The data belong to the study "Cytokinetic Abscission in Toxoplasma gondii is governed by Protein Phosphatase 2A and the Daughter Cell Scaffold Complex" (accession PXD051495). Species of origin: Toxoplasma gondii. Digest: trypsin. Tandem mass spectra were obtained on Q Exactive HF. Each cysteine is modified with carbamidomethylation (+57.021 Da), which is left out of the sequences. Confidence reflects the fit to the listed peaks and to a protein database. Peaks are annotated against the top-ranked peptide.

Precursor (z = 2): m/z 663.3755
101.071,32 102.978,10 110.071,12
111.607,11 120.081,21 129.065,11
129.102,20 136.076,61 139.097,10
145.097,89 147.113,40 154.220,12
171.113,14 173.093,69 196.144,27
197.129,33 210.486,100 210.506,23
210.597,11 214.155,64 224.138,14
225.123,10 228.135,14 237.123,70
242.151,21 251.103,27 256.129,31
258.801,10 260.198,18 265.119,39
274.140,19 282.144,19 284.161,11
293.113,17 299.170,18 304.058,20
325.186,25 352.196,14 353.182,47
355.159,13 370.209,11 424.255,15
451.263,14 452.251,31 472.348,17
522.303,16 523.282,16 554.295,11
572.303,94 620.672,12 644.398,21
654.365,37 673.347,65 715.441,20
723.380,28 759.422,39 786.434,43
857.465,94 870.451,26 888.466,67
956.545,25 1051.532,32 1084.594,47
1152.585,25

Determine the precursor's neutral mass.
1324.736 Da, the result of (m/z minus 1.00728) times 2.

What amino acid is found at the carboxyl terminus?
Residue: lysine (K).

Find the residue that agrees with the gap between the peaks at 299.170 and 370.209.
A difference of 71.039 is observed; it matches alanine (A), residue mass 71.037.

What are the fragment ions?
y1 +K	147.113
y5	572.303
y6 +T	673.347
y7 +L	786.434
y8 +A	857.465
y9 +V	956.545
y11 +GA	1084.594
b2 +QL	242.151
b3 +G	299.170
b4 +A	370.209
y1-H2O	129.102
y5-H2O	554.295
b2-H2O	224.138
b2-NH3	225.123
b3-NH3	282.144
b4-H2O	352.196
b4-NH3	353.182
b5-H2O	451.263
b5-NH3	452.251
b6-H2O	522.303
b6-NH3	523.282
a1	101.071
a2	214.155
precursor-H2O 2+	654.365
GA internal	129.065
LG internal	171.113
GAV internal	228.135
PEQ internal	355.159

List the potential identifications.
QLGAVALTPEQAK
Confidence: almost certain

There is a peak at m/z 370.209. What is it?
The signal at m/z 370.209 corresponds to b4, namely the first 4 residues (QLGA), charge 1+.

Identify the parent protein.
Toxofilin (toxofilin, Q9NG25), residues 96 to 108.

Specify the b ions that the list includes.
b2, b3 and b4.